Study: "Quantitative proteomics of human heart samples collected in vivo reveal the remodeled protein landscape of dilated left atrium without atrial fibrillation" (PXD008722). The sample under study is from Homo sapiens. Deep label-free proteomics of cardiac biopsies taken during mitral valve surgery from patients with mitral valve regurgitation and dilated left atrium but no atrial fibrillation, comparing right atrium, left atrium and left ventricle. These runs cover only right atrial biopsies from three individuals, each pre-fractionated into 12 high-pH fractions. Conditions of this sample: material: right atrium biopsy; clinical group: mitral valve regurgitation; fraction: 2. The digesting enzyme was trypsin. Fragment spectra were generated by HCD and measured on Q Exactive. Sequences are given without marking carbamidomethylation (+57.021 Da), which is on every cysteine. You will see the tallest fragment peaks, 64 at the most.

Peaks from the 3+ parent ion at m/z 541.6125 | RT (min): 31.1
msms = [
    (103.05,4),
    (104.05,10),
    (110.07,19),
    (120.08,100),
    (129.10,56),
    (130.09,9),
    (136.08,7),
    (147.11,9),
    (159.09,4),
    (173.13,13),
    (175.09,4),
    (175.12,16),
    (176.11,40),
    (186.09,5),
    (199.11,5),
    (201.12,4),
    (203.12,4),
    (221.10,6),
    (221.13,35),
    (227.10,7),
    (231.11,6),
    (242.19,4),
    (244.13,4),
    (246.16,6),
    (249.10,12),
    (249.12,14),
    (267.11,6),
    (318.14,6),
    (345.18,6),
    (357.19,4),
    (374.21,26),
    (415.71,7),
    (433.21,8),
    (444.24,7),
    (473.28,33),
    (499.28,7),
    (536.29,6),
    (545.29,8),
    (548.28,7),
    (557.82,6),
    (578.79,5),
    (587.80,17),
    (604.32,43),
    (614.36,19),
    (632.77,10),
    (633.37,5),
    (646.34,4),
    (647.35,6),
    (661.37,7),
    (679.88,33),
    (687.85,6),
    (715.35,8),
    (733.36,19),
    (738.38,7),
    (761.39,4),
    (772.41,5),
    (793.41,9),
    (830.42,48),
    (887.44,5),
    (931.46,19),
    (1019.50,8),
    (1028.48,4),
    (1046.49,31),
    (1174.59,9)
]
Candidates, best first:
#1 FTSIKDTPEMVQAR - firm, 99%
PTMs: none | Molecular formula: C70H115N19O23S | Calculated monoisotopic mass: 1621.8134 Da | Intensity explained: 63% | Backbone bonds with an ion: 12 of 13 | Protein match: Nebulin-related-anchoring protein (NRAP, Q86VF7) | Position in protein: 970-983 | Taxon: Homo sapiens | Neutral mass: 1621.816 Da | Residues whose order the peaks leave open: S3-I4
Ions assigned:
175.12 y1
246.16 y2
374.21 y3
473.28 y4
604.32 y5
733.36 y6
830.42 y7
415.71 y7++
931.46 y8
1046.49 y9
1174.59 y10
587.80 y10++
687.85 y12++
738.38 y13++
249.12 b2
793.41 b7
1019.50 b9
357.19 y3-NH3
715.35 y6-H2O
1028.48 y9-H2O
578.79 y10-H2O++
231.11 b2-H2O
318.14 b3-H2O
221.13 a2
173.13 internal SI-CO
199.11 internal TP
201.12 internal SI
227.10 internal PE
242.19 internal IK
244.13 internal KD
345.18 internal KDT
444.24 internal SIKD
104.05 imm. M
120.08 imm. F